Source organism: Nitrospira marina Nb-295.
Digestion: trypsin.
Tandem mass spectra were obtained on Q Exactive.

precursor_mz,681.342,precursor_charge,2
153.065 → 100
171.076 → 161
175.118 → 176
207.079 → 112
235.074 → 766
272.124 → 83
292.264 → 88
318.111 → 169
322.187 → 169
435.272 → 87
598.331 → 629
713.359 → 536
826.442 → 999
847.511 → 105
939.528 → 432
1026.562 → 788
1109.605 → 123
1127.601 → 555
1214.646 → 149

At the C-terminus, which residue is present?
R = arginine.

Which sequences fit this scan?
M[+15.9949]STSIIDYIFR (near certain, 99%)

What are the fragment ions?
y6	826.442
y8	1026.562
b2	235.074
y4	598.331
y9	1127.601
y5	713.359
y7	939.528
y1	175.118
b3-H2O	318.111
y2	322.187
b2-CH4SO	171.076
y10	1214.646
y9-H2O	1109.605
a2	207.079
y3	435.272
b3-CH4SO	272.124